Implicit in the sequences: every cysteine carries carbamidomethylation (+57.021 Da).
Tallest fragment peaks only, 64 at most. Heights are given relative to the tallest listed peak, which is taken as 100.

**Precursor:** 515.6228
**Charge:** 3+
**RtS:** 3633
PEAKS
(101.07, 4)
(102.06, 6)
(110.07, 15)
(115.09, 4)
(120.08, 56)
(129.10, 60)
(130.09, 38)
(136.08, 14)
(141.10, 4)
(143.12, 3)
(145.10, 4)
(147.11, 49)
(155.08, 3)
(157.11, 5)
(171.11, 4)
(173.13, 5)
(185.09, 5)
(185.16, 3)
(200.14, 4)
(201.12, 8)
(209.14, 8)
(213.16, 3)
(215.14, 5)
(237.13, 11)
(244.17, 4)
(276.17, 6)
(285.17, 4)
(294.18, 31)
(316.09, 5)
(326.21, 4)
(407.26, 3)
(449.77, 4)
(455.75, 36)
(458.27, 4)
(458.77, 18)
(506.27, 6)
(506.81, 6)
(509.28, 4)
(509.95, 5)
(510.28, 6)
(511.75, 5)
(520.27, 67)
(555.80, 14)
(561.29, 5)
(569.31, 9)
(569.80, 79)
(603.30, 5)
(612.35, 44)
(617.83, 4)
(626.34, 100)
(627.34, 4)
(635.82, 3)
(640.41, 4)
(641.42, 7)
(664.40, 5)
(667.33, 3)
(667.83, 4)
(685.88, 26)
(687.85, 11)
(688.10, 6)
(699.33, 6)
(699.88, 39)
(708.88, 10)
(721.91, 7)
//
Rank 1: RQPIRGSDEVLFK (prob. 99%)
Mods: none; Monoisotopic mass: 1543.8471 Da; Error: -0.3 ppm; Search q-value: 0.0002; Organism: Homo sapiens
Annotated peaks: 101.07: imm(Q), 102.06: imm(E), 120.08: imm(F), 129.10: y1-H2O, 130.09: y1-NH3, 147.11: y1, 185.16: int VL-CO, 213.16: int VL, 276.17: y2-H2O, 285.17: b2, 294.18: y2, 326.21: b5++, 407.26: y3, 455.75: b8++, 509.95: p-NH3+++, 510.28: p-NH3+++ isotope, 511.75: b9-NH3++, 520.27: b9++, 561.29: b10-NH3++, 569.80: b10++, 617.83: b11-NH3++, 626.34: b11++, 685.88: y12-H2O++, 699.88: b12++

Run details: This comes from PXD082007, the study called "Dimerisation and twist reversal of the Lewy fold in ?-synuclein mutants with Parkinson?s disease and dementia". The sample comes from Homo sapiens. The sample: material: brain; extract: sarkosyl-insoluble fraction; method: label-free LC-MS/MS, Q Exactive Plus. Cleaved with trypsin. Peptides were fragmented with HCD.